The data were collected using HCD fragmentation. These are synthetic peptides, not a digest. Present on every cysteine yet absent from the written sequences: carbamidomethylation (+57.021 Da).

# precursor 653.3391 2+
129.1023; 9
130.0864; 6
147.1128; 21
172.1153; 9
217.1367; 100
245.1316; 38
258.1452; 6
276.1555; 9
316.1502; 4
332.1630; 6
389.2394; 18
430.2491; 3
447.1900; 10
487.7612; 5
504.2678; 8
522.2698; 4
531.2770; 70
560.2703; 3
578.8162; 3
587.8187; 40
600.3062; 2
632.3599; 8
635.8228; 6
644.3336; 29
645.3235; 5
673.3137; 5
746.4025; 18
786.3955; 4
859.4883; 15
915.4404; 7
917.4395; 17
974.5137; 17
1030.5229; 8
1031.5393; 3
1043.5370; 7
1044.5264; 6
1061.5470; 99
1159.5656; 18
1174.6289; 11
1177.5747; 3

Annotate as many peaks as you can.
  217.1367 a2
  1061.5470 y9
  531.2770 y9²⁺
  587.8187 y10²⁺
  245.1316 b2
  644.3336 precursor-H2O²⁺
  147.1128 y1
  389.2394 y3
  1159.5656 b10
  746.4025 y6
  974.5137 y8
  917.4395 b8
  859.4883 y7
  1174.6289 y10
  447.1900 b4
  276.1555 y2
  129.1023 y1-H2O
  504.2678 y4
  1030.5229 b9
  632.3599 y5
  1043.5370 y9-H2O
  332.1630 b3
  130.0864 y1-NH3
  1044.5264 y9-NH3
  258.1452 y2-H2O
  487.7612 y8²⁺
  522.2698 y9-H2O²⁺
  316.1502 int LSD
  560.2703 b5
  430.2491 y7²⁺
  578.8162 y10-H2O²⁺

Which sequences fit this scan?
MLSDLNKDLEK (very strong, 99%)

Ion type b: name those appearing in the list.
b2, b3, b4, b5, b8, b9 and b10.

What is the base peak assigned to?
m/z 217.1367 is assigned as a2, that is, the first 2 residues (ML), charge 1+, minus CO.

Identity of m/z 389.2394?
The signal at m/z 389.2394 is annotated y3: the last 3 residues (LEK), charge 1+.